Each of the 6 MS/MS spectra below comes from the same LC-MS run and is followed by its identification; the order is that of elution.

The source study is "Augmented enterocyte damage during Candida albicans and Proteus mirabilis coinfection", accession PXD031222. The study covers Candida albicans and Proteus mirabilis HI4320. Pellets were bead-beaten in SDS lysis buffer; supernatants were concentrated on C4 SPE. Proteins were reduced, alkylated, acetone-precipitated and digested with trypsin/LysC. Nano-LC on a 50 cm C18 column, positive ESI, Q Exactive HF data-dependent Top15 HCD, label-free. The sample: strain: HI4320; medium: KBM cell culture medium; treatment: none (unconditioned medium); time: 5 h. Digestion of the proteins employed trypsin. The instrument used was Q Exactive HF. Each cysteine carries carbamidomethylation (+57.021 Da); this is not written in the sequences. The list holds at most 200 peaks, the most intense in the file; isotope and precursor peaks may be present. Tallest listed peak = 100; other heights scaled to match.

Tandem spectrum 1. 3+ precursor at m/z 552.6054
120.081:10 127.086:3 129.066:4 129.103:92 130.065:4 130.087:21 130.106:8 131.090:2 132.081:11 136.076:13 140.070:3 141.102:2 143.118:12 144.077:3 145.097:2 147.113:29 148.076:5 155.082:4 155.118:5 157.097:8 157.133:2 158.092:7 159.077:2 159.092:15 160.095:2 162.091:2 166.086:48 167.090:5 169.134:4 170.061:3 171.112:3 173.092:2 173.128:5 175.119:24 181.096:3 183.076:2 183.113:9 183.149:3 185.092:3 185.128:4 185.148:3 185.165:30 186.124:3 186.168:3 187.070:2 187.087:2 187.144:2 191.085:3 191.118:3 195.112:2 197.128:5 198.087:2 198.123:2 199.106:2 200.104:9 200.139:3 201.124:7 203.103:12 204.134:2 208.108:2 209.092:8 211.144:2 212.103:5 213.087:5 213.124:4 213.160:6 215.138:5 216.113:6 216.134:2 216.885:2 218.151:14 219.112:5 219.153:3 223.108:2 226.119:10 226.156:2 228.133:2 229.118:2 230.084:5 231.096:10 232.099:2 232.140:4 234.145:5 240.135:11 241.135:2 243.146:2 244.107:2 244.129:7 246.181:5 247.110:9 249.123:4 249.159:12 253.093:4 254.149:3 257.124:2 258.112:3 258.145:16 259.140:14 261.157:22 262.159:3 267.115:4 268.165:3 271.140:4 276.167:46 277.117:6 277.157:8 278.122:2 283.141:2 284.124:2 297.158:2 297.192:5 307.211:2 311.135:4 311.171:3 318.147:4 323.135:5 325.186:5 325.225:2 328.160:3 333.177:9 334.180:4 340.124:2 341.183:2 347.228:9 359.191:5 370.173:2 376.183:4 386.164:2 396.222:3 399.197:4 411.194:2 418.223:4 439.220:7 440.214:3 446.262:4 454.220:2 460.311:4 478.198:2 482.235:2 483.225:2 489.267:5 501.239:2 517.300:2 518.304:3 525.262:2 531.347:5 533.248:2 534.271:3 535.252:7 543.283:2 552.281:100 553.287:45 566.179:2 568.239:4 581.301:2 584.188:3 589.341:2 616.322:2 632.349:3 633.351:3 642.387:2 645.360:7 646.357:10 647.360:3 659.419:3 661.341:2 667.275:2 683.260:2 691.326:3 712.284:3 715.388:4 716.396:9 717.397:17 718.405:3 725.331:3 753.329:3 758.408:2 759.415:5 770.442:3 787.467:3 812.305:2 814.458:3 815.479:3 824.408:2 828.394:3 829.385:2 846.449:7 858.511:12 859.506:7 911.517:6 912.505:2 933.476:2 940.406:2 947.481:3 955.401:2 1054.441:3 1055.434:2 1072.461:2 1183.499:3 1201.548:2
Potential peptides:
#1 IVGWKEDHSDIDNK (confidence 0.90)
Mods: none; Formula: C72H110N20O25; Precursor error: -0.4 ppm
Peak assignments: y(1)-H2O = 129.103; y(1)-NH3 = 130.087; y(1)-H2O M+1 = 130.106; y(1)-NH3 M+1 = 131.090; y(1) = 147.113; imm. W = 159.092; imm. W M+1 = 160.095; a(2) = 185.165; a(2) M+1 = 186.168; b(2) = 213.160; y(2)-H2O = 243.146; y(2)-NH3 = 244.129; y(2) = 261.157; y(2) M+1 = 262.159; y(3) = 376.183; y(4) = 489.267; y(6) = 691.326; b(8)-H2O = 947.481; y(9)-H2O = 1054.441; y(9) = 1072.461
Likely co-fragmented peptide: GVTEAGAAIDAK/2 at m/z 551.79, with b(2) = 157.097; y(2) = 218.151; b(3) = 258.145; y(3) = 333.177; y(4) = 446.262; y(5) = 517.300; y(7) = 645.360; y(8) = 716.396

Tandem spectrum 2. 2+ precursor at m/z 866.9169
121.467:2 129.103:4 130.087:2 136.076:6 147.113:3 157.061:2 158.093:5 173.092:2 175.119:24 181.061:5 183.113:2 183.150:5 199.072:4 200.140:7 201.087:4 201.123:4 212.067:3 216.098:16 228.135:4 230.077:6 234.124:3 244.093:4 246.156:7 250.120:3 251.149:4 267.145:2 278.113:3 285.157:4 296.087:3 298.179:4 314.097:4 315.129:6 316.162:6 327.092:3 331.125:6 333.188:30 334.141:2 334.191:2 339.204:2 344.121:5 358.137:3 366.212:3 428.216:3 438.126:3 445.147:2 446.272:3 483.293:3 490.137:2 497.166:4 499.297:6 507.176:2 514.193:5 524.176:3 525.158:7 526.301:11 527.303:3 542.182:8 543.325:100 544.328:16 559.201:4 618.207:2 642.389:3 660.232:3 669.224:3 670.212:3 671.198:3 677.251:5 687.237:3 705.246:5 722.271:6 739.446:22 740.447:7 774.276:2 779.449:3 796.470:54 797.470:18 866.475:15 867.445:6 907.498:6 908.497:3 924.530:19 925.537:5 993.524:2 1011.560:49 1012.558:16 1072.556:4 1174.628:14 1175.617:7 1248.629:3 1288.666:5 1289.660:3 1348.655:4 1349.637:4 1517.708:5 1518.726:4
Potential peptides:
#1 SQDNNYSQGPVPISAR (confidence 0.99)
Mods: none; Formula: C72H113N23O27; Precursor error: +0.9 ppm
Peak assignments: imm. Y = 136.076; y(1)-NH3 = 158.093; y(1) = 175.119; int(IS-H2O) = 183.113; b(2)-NH3 = 199.072; int(IS) = 201.123; b(2) = 216.098; int(DN) = 230.077; int(QD) = 244.093; y(2) = 246.156; int(NY-CO) = 250.120; int(NY) = 278.113; int(PIS) = 298.179; b(3)-NH3 = 314.097; y(3)-NH3 = 316.162; b(3) = 331.125; y(3) = 333.188; y(3) M+1 = 334.191; int(DNN) = 344.121; int(QDN) = 358.137; y(4) = 446.272; y(5)-NH3 = 526.301; y(5)-NH3 M+1 = 527.303; b(5)-NH3 = 542.182; y(5) = 543.325; y(5) M+1 = 544.328; y(6) = 642.389; b(6)-NH3 = 705.246; b(6) = 722.271; y(7) = 739.446; y(7) M+1 = 740.447; y(8)-NH3 = 779.449; y(8) = 796.470; y(8) M+1 = 797.470; y(9)-NH3 = 907.498; y(9)-NH3 M+1 = 908.497; y(9) = 924.530; y(9) M+1 = 925.537; y(10) = 1011.560; y(10) M+1 = 1012.558; y(11) = 1174.628; y(12) = 1288.666; y(12) M+1 = 1289.660

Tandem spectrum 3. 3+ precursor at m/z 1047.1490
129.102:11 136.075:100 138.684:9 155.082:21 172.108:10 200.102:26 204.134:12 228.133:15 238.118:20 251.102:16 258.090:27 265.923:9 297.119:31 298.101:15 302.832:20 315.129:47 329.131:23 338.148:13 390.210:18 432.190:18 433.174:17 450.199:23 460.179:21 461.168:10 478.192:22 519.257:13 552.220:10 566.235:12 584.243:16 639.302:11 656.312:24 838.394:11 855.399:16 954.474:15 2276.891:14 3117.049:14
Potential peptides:
#1 QADYVPGTPCAPDNQNGTWIVQAHEWGK (confidence 0.90)
Mods: only the fixed ones; Formula: C138H199N39O44S; Precursor error: -0.1 ppm
Peak assignments: y(1)-H2O = 129.102; imm. Y = 136.075; int(PG) = 155.082; a(2) = 172.108; b(2) = 200.102; y(2) = 204.134; int(VQ) = 228.133; int(PC) = 258.090; b(3)-H2O = 297.119; b(3)-NH3 = 298.101; b(3) = 315.129; int(AHE) = 338.148; y(3) = 390.210; a(4) = 450.199; b(4)-H2O = 460.179; b(4)-NH3 = 461.168; b(4) = 478.192; y(4) = 519.257; y(5) = 656.312; y(7) = 855.399; y(8) = 954.474

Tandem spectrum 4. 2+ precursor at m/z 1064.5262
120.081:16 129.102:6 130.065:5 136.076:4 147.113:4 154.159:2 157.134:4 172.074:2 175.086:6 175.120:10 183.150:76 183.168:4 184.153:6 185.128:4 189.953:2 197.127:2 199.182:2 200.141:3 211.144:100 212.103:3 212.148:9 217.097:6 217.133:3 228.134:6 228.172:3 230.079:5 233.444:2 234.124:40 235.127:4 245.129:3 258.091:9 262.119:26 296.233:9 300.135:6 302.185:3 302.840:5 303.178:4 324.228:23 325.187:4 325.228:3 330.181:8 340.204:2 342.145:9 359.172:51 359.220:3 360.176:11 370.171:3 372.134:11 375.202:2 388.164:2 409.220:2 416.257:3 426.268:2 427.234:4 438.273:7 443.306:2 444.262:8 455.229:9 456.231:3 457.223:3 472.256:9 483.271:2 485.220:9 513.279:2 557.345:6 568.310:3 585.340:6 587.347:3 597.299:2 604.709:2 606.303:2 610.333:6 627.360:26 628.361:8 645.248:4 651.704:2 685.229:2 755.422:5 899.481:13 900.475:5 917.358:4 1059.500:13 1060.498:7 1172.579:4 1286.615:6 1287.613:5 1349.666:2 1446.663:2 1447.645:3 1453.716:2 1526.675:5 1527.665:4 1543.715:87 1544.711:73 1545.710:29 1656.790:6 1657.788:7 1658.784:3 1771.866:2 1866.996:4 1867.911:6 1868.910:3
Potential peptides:
#1 NFPIIPCNLCGSQPNLQR (confidence 0.99)
Mods: only the fixed ones; Formula: C91H146N28O27S2; Precursor error: +1.2 ppm
Peak assignments: imm. F = 120.081; y(1) = 175.120; int(PI-CO) = 183.150; int(PI-CO) M+1 = 184.153; int(NL-CO) = 200.141; int(PI) = 211.144; int(PN) = 212.103; int(PI) M+1 = 212.148; int(FP-CO) = 217.133; int(NL) = 228.134; a(2) = 234.124; a(2) M+1 = 235.127; int(FP) = 245.129; int(PC) = 258.091; b(2) = 262.119; y(2) = 303.178; int(PII) = 324.228; int(PNL) = 325.187; b(3)-NH3 = 342.145; b(3) = 359.172; b(3) M+1 = 360.176; int(GSQP) = 370.171; int(PCN) = 372.134; int(CNL) = 388.164; y(3) = 416.257; a(4) = 444.262; b(4)-NH3 = 455.229; b(4)-NH3 M+1 = 456.231; b(4) = 472.256; int(IPCN) = 485.220; y(4)-NH3 = 513.279; a(5) = 557.345; b(5)-NH3 = 568.310; b(5) = 585.340; y(5)-NH3 = 610.333; y(5) = 627.360; y(5) M+1 = 628.361; int(PCNLC) = 645.248; y(6) = 755.422; y(8) = 899.481; y(9) = 1059.500; y(9) M+1 = 1060.498; y(10) = 1172.579; b(11) = 1286.615; b(11) M+1 = 1287.613; y(12) = 1446.663; y(13)-NH3 = 1526.675; y(13) = 1543.715; y(13) M+1 = 1544.711; y(13) M+2 = 1545.710; y(14) = 1656.790; y(14) M+1 = 1657.788; y(14) M+2 = 1658.784

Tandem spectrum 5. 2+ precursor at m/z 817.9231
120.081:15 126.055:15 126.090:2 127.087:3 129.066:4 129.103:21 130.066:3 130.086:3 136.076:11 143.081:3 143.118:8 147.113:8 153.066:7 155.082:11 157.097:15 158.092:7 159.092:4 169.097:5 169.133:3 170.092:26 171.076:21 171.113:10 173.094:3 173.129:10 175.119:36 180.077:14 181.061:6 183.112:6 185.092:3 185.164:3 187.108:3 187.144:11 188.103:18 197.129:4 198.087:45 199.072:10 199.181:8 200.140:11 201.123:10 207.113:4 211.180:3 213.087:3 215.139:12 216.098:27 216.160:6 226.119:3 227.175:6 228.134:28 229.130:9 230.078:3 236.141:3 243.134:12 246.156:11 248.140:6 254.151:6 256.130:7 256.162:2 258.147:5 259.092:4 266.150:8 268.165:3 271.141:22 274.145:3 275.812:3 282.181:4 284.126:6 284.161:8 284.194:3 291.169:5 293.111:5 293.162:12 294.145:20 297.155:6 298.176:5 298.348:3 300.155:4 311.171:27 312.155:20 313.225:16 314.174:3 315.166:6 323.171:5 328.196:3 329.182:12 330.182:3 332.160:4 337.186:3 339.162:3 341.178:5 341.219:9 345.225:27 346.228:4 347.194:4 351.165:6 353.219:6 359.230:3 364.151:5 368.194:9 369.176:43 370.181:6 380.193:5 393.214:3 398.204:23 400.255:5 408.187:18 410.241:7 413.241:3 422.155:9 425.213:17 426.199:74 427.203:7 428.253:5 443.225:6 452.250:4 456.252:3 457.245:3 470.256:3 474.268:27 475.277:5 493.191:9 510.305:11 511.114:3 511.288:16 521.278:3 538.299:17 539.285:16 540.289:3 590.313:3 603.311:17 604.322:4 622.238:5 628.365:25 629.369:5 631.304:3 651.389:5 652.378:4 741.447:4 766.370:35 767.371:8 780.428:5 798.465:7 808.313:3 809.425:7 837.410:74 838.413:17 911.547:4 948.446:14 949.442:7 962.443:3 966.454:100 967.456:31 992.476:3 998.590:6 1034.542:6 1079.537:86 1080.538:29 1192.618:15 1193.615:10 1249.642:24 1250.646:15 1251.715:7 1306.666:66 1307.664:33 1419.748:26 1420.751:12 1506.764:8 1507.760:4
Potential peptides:
#1 QSLGGLIEAYEEVAR (confidence 0.99)
Mods: none; Formula: C71H115N19O25; Precursor error: +0.3 ppm
Peak assignments: imm. Y = 136.076; int(LG-CO) = 143.118; y(1)-NH3 = 158.092; int(LG) = 171.113; int(SL-CO) = 173.129; y(1) = 175.119; int(SL-H2O) = 183.112; a(2) = 188.103; b(2)-H2O = 198.087; b(2)-NH3 = 199.072; int(LI-CO) = 199.181; int(SL) = 201.123; int(IE-CO) = 215.139; b(2) = 216.098; int(LI) = 227.175; int(LGG) = 228.134; y(2)-NH3 = 229.130; int(IE) = 243.134; y(2) = 246.156; int(SLG) = 258.147; int(EE) = 259.092; int(YE) = 293.111; int(EVA) = 300.155; b(3)-H2O = 311.171; b(3)-NH3 = 312.155; int(SLGG) = 315.166; y(3)-NH3 = 328.196; b(3) = 329.182; b(3) M+1 = 330.182; int(LGGL) = 341.219; y(3) = 345.225; y(3) M+1 = 346.228; int(EAY) = 364.151; b(4)-H2O = 368.194; b(4)-NH3 = 369.176; b(4)-NH3 M+1 = 370.181; int(GLIE) = 413.241; int(YEE) = 422.155; b(5)-H2O = 425.213; b(5)-NH3 = 426.199; b(5)-NH3 M+1 = 427.203; b(5) = 443.225; y(4)-H2O = 456.252; y(4)-NH3 = 457.245; y(4) = 474.268; int(EAYE) = 493.191; b(6)-H2O = 538.299; b(6)-NH3 = 539.285; b(6)-NH3 M+1 = 540.289; y(5) = 603.311; b(7)-H2O = 651.389; y(6) = 766.370; y(6) M+1 = 767.371; b(8)-H2O = 780.428; y(7) = 837.410; y(7) M+1 = 838.413; y(8)-H2O = 948.446; y(8)-H2O M+1 = 949.442; y(8) = 966.454; y(8) M+1 = 967.456; y(9) = 1079.537; y(9) M+1 = 1080.538; y(10) = 1192.618; y(10) M+1 = 1193.615; y(11) = 1249.642; y(11) M+1 = 1250.646; y(12) = 1306.666; y(12) M+1 = 1307.664; y(13) = 1419.748; y(13) M+1 = 1420.751

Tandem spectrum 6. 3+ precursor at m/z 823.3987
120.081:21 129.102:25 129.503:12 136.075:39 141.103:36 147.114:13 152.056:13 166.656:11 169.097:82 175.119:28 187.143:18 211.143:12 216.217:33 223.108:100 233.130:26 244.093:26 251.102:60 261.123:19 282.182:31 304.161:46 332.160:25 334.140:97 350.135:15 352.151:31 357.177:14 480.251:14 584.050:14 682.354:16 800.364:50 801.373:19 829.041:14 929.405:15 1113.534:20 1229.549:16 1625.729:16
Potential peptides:
#1 SYTLPALPYAYDALEPHFDER (confidence 0.90)
Mods: none; Formula: C115H162N26O35; Precursor error: +1.9 ppm
Peak assignments: imm. F = 120.081; imm. Y = 136.075; int(PA-CO) = 141.103; int(PA) = 169.097; y(1) = 175.119; int(LP) = 211.143; a(2) = 223.108; int(PY-CO) = 233.130; b(2) = 251.102; int(PY) = 261.123; int(LPA) = 282.182; y(2) = 304.161; int(PYA) = 332.160; b(3)-H2O = 334.140; int(AYD) = 350.135; b(3) = 352.151; y(6) = 800.364; y(6) M+1 = 801.373; y(7) = 929.405; y(9) = 1113.534; y(13) = 1625.729